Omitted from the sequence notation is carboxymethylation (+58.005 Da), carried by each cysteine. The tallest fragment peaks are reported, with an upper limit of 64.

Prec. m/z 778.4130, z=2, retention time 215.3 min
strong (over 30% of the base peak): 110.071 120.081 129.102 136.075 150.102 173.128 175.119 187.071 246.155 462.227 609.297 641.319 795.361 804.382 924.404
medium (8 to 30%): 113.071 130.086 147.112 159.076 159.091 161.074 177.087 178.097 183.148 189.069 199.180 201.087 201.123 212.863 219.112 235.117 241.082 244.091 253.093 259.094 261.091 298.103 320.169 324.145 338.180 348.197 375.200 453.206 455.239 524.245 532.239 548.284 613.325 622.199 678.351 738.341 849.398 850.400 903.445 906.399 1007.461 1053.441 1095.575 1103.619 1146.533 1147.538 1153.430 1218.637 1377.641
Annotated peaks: 147.11 (y1); 1103.62 (y10); 1218.64 (y11); 678.35 (y12++); 201.12 (b2); 338.18 (b3); 453.21 (b4); 524.25 (b5); 129.10 (y1-H2O); 130.09 (y1-NH3); 320.17 (b3-H2O); 173.13 (a2); 110.07 (immonium H)
Candidate: SLHDALCVLAQTVK - fairly high, 90%
Modifications: only the fixed ones
Molecular formula: C67H114N18O22S
Monoisotopic mass: 1554.8076 Da
Share of listed intensity explained: 21%
Bond coverage: 5 of 13
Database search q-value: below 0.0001
Measured neutral mass: 1554.811 Da
Residues the ladder does not order: S1-L2, L6-V13

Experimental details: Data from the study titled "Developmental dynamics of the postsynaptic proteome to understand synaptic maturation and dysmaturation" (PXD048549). The study's record names Callithrix jacchus and Mus musculus. Recorded for this sample: health: normal; time: adult; extract: postsynaptic density fraction. Digestion: trypsin. Fragmentation was carried out by HCD, with Q Exactive HF-X as the instrument.